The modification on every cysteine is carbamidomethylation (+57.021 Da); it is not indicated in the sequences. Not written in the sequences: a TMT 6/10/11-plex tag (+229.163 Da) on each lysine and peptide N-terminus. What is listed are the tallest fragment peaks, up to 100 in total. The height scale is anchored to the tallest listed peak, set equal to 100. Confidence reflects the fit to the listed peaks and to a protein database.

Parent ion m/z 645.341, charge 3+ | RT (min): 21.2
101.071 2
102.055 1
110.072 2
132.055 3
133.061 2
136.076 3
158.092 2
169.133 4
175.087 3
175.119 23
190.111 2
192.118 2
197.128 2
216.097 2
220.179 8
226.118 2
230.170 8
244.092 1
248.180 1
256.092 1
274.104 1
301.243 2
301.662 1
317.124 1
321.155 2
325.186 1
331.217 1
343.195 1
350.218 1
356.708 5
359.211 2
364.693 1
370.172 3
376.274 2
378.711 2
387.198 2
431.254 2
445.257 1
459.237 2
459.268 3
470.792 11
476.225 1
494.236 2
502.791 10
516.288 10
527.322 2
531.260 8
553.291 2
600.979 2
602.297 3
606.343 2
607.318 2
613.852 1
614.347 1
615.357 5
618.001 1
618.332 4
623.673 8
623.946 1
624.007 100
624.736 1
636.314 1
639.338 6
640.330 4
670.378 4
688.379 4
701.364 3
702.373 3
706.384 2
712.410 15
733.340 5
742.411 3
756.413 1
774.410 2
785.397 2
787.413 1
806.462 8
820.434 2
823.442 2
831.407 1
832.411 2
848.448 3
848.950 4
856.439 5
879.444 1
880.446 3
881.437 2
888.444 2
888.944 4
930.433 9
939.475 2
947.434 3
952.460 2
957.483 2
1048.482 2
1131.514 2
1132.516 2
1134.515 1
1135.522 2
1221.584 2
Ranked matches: {"EGDAVNDLM[Oxidation]KPDR": "near certain"}
Intensity explained: 49% | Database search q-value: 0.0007 | Protein: UDP-glucose 6-dehydrogenase (DQK91_06730, A0A6P1ZMD2) | Position in protein: 158-170 | Species: Oceanidesulfovibrio marinus | Precursor neutral mass: 1933.001 Da
Assignments: 175.119 [y1]; 387.198 [y3]; 502.791 [y6++]; 702.373 [y10++]; 359.211 [b1]; 531.260 [b3]; 602.297 [b4]; 701.364 [b5]; 930.433 [b7]; 774.410 [b10++]; 880.446 [b12++]; 158.092 [y1-NH3]; 370.172 [y3-NH3]; 470.792 [y6-CH4SO++]; 670.378 [y10-CH4SO++]; 331.217 [a1]; 624.007 [precursor-CH4SO+++]; 639.338 [precursor-H2O+++]; 102.055 [E immonium]; 230.170 [whole tag]

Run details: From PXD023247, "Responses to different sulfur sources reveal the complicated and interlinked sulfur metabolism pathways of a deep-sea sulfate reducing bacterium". Sampled organism(s): Oceanidesulfovibrio marinus. Experimental condition: run type: fraction series; strain: CS1; material: cells. Proteolytic enzyme: trypsin. Instrument = Q Exactive Plus; fragmentation = HCD.